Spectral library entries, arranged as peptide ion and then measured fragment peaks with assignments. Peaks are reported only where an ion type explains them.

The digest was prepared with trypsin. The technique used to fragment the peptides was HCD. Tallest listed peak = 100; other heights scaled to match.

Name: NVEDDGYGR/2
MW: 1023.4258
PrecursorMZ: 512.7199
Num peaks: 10
88.039 9 imm D
102.055 6 imm E
136.075 12 imm Y
175.119 9 y1
186.123 100 a2
214.118 28 b2
452.224 30 y4
567.253 23 y5
682.278 30 y6
811.320 100 y7
Match probability: 0.99

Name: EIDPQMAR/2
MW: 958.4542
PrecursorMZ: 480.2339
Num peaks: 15
86.096 20 imm L/I
88.039 4 imm D
175.118 20 y1
215.138 46 a2
225.123 15 b2-H2O
243.133 4 b2
246.155 10 y2
293.145 10 y5-NH3++
301.657 38 y5++
340.150 9 b3-H2O
377.196 20 y3
505.256 15 y4
585.284 6 y5-NH3
602.307 100 y5
717.335 28 y6
Match probability: 0.99

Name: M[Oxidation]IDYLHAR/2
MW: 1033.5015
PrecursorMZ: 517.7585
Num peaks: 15
86.096 47 imm L/I
110.071 28 imm H
136.075 52 imm Y
175.118 75 y1
197.128 11 b2-CH4SO
233.131 66 a2
246.156 20 y2
261.124 16 b2
330.184 24 y5++
376.152 17 b3
383.212 28 y3
496.296 19 y4
659.364 39 y5
774.389 100 y6
887.463 39 y7
Match probability: 0.99

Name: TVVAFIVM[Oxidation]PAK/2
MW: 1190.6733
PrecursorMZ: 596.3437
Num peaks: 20
86.096 63 imm L/I
120.080 42 imm F
129.102 50 y1-H2O
130.086 22 y1-NH3
147.112 46 y1
173.128 96 a2
183.112 40 b2-H2O
200.138 15 y2-H2O
201.123 100 b2
300.192 30 b3
315.203 38 y3
398.240 12 y4-CH4SO
462.236 26 y4
561.308 33 y5
674.389 27 y6
821.460 41 y7
828.502 31 y8-CH4SO
892.494 41 y8
927.559 37 y9-CH4SO
991.569 39 y9
Match probability: 0.99

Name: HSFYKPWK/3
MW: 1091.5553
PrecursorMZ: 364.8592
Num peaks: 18
84.080 42 imm K-NH3
110.071 61 imm H
120.080 21 imm F
129.102 100 y1-H2O
130.086 26 y1-NH3
136.075 33 imm Y
147.112 47 y1
159.091 7 imm W
207.088 9 b2-H2O
207.112 16 y3-NH3++
215.626 10 y3++
225.098 36 b2
333.192 17 y2
354.157 7 b3-H2O
372.167 18 b3
430.243 29 y3
507.235 6 a4
535.229 10 b4
Match probability: 0.98

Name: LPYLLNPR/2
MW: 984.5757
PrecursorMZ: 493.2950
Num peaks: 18
86.095 20 imm L/I
136.074 11 imm Y
175.117 3 y1
183.147 23 a2
211.142 18 b2
233.126 38 int(PY-CO)
255.142 5 y2-NH3
261.121 31 int(PY)
272.169 9 y2
369.189 3 y3-NH3
374.207 15 b3
386.212 12 y3
436.752 97 y7++
487.290 5 b4
499.298 47 y4
612.381 78 y5
775.445 100 y6
872.496 35 y7
Match probability: 0.99